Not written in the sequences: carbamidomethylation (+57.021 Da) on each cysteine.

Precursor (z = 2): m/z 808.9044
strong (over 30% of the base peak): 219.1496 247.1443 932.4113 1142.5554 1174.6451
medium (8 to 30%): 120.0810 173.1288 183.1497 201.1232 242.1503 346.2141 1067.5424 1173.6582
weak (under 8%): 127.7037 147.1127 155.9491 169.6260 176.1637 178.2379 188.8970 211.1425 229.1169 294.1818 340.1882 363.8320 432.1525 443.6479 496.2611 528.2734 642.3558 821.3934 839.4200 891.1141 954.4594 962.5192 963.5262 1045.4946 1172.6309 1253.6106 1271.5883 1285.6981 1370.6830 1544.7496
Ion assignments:
147.1127: y1 +K
294.1818: y2 +F
528.2734: y4 +SF
932.4113: y7 +GEW[Dioxidation]
1045.4946: y8 +I
1142.5554: y9 +P
1271.5883: y10 +E
1370.6830: y11 +V
247.1443: b2 +VF
346.2141: b3 +V
219.1496: a2
183.1497: internal PI-CO
201.1232: internal VE-CO
211.1425: internal PI
229.1169: internal VE
340.1882: internal EPI
120.0810: F immonium
Peptide call: VFVEPIGEW[Dioxidation]SFFK (85%) / none of these (15%)
PTMs: dioxidation on W9 | Formula: C80H109N15O21 | Bonds covered: 8 of 12 | Protein's organism: Trichoplusia ni | Precursor neutral mass: 1615.794 Da | Residues the ladder does not order: V1-F2, G7-W9, S10-F11

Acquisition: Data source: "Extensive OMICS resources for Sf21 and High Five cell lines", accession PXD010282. Species listed for the study: Spodoptera frugiperda and Trichoplusia ni. The sample: strain: High Five; material: cells; extract: tryptic peptides, high pH reversed-phase prefractionated; method: MaxQuant Andromeda peak list, HCD FTMS. Proteins were subjected to digestion with trypsin. Where isotope peaks gave a fragment's charge, it was converted to its singly charged m/z.